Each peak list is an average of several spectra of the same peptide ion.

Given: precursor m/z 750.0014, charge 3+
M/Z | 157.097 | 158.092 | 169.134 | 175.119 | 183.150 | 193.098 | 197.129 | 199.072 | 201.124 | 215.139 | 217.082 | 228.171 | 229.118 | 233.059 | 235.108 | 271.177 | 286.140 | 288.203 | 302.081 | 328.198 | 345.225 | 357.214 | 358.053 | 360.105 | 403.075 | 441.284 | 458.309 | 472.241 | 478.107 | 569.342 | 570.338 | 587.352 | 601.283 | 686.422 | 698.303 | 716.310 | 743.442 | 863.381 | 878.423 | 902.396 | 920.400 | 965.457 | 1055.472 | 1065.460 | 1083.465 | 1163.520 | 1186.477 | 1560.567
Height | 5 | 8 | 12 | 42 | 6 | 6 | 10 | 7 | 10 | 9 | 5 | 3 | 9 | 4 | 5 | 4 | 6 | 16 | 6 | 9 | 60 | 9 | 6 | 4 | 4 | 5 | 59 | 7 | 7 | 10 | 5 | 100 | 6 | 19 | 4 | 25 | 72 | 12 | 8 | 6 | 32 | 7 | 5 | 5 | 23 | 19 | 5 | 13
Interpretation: KVEDEDFGYCESCGVEIGIR (99%)
Chemical formula: C95H146N24O35S2 | Share of listed intensity explained: 84% | Protein's organism: Escherichia coli | Residues the ladder does not order: K1-V2, E11-C13
Annotation: [(157.10, "internal GV"), (158.09, "y1-NH3+"), (175.12, "y1+"), (199.07, "internal ES-H2O"), (201.12, "internal VE-CO"), (217.08, "internal ES"), (228.17, "b2+"), (229.12, "internal VE"), (233.06, "internal CE"), (271.18, "y2-NH3+"), (286.14, "internal GVE"), (288.20, "y2+"), (328.20, "y3-NH3+"), (345.23, "y3+"), (357.21, "b3+"), (360.11, "internal DED"), (441.28, "y4-NH3+"), (458.31, "y4+"), (472.24, "b4+"), (569.34, "y5-H2O+"), (570.34, "y5-H2O+ M+1"), (587.35, "y5+"), (601.28, "b5+"), (686.42, "y6+"), (698.30, "b6-H2O+"), (716.31, "b6+"), (743.44, "y7+"), (863.38, "b7+"), (902.40, "b8-H2O+"), (920.40, "b8+"), (1055.47, "a9+"), (1065.46, "b9-H2O+"), (1083.47, "b9+"), (1186.48, "b10+")]

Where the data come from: Species sampled: Escherichia coli. The peptide ions were fragmented by HCD.